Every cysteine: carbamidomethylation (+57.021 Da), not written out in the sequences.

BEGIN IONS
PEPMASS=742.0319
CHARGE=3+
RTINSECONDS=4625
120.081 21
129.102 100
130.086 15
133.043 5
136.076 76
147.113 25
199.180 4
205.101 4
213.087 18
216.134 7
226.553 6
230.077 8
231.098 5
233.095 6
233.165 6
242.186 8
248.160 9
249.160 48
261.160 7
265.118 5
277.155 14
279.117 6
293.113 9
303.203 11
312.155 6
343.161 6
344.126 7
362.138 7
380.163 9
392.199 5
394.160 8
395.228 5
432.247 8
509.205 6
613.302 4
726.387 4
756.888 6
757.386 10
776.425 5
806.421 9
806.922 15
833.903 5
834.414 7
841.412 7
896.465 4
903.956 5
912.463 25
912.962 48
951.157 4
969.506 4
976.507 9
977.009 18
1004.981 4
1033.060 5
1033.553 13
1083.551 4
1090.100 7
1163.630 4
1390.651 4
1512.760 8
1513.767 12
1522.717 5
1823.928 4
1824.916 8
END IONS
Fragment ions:
mz,ion
147.11,y1 +K
248.16,y2 +T
395.23,y3 +F
613.30,y5 +SM
726.39,y6 +I
841.41,y7 +D
969.51,y8 +K
1083.55,y9 +N
1390.65,y11 +CF
833.90,y13++ +YL
1004.98,y16++ +DNI
216.13,b2 +SK
129.10,y1-H2O
130.09,y1-NH3
343.16,internal-DNI
380.16,internal-MFT
120.08,imm. F
133.04,imm. C(cam)
136.08,imm. Y
Possible sequences:
#1 SKDNIYLCFNKDISMFTK - firm
PTMs: only the fixed ones; Formula: C99H154N24O30S2; Error: +1.6 ppm; Matched intensity: 42%; Cleavages seen: 11 of 17; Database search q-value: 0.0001; Organism: Fervidobacterium pennivorans; Measured neutral mass: 2223.074 Da

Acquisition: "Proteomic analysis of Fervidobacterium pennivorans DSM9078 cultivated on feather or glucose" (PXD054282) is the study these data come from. The origin of the sample is Fervidobacterium pennivorans DSM 9078. Recorded for this sample: strain: DSM 9078; genome: CP003260. The digest was prepared with trypsin. The instrument in this experiment was Orbitrap Exploris 480.